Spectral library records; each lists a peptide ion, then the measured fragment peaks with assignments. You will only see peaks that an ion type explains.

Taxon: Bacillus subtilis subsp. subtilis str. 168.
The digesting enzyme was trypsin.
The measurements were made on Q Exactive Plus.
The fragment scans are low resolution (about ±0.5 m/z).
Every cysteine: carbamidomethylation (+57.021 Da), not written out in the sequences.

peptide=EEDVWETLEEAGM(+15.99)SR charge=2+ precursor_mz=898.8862
262.17	56	y2
408.89	95	y3
454.96	148	y8^2 or b4-18
466.33	614	y4
473.30	148	b4
519.17	35	y5-18
537.41	500	y5
538.51	44	y5 iso1
641.19	249	b5-18
648.25	103	y6-18
653.77	108	y11-18^2
659.19	179	b5
666.45	776	y6
770.15	218	b6-18
788.31	264	b6
795.33	999	y7
871.42	57	b7-18
984.37	211	b8-18
991.52	89	y9-18
1002.31	340	b8
1009.49	919	y9
1113.57	208	b9-18
1131.39	311	b9
1138.41	781	y10
1139.56	72	y10 iso1
1242.33	187	b10-18
1260.45	300	b10
1261.44	39	b10 iso1
1306.56	94	y11-18
1313.34	224	b11-18
1324.52	810	y11
1331.41	401	b11
1423.73	76	y12
1424.71	19	y12 iso1
1517.45	57	b13-18
1520.52	33	y13-18
1535.32	253	b13
1538.70	29	y13
1604.58	45	b14-18
1622.54	28	b14
P(correct): 99%

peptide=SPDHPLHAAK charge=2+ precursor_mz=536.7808
185.09	31	b2
200.16	33	y2-18
218.22	50	y2
282.16	262	b3-18
289.20	70	y3
300.15	172	b3
387.42	744	y7^2
419.17	183	b4-18
428.20	193	b8^2
435.97	196	y8-18^2
444.89	381	y8^2
463.93	371	b9^2
493.57	240	y9^2
618.39	69	y6-18
636.37	999	y6
637.38	339	y6 iso1
647.40	67	b6
766.41	114	b7-18
773.50	308	y7
774.48	94	y7 iso1
784.46	96	b7
785.48	27	b7 iso1
837.47	33	b8-18
855.37	139	b8
888.58	74	y8
908.50	81	b9-18
909.61	32	b9-18 iso1
926.42	416	b9
927.52	139	b9 iso1
P(correct): 99%

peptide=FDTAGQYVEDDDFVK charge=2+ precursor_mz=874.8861
263.15	30	b2
346.15	59	b3-18
364.15	58	b3
393.26	87	y3
474.26	36	b5-18
492.17	44	b5
508.27	124	y4
602.32	200	b6-18
620.36	178	b6
623.30	258	y5
624.31	72	y5 iso1
693.38	60	y12^2
734.94	123	y13-18^2
738.34	416	y6
739.28	106	y6 iso1
743.73	183	y13^2
765.29	176	b7-18
783.25	237	b7
849.37	155	y7-18
948.34	49	y8-18
966.47	890	y8
967.47	354	y8 iso1
993.41	71	b9-18
1011.43	106	b9
1111.49	40	y9-18
1126.41	72	b10
1127.31	28	b10 iso1
1129.47	999	y9
1130.48	474	y9 iso1
1223.58	49	b11-18
1239.56	25	y10-18
1241.39	112	b11
1242.31	35	b11 iso1
1257.46	153	y10
1258.46	58	y10 iso1
1314.59	650	y11
1315.73	346	y11 iso1
1385.67	119	y12
1386.69	71	y12 iso1
1485.57	45	b13-18
1503.54	39	b13
1584.58	84	b14-18 or y14-17
P(correct): 99%

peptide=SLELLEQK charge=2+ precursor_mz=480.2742
173.05	332	a2
201.06	289	b2
258.06	34	y2-17
275.28	59	y2
330.12	109	b3
380.23	53	y6^2
386.19	127	y3-18
404.25	271	y3
436.90	46	y7^2
443.22	102	b4
517.31	275	y4
518.40	34	y4 iso1
528.34	39	a5
556.26	165	b5
557.22	24	b5 iso1
630.39	455	y5
631.49	77	y5 iso1
685.22	86	b6
742.42	53	y6-17
759.36	999	y6
760.47	182	y6 iso1
813.32	43	b7
814.48	13	b7 iso1
P(correct): 99%

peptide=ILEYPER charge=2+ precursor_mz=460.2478
157.16	50	y1-18
175.16	240	y1
199.00	143	a2
227.09	183	b2
287.22	94	y2-17
401.29	131	y3
519.28	31	b4
564.41	309	y4
565.53	11	y4 iso1
693.41	999	y5
694.42	42	y5 iso1
806.63	57	y6
P(correct): 95%

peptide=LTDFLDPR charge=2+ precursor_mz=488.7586
175.13	33	y1
187.04	49	a2
215.10	56	b2
272.20	999	y2
312.10	24	b3-18
330.18	27	b3
387.36	62	y3
500.42	30	y4
590.29	89	b5
647.42	52	y5
687.28	199	b6-18
688.32	27	b6-18 iso1
705.25	679	b6
706.37	99	b6 iso1
762.45	292	y6
763.64	33	y6 iso1
863.37	27	y7
P(correct): 99%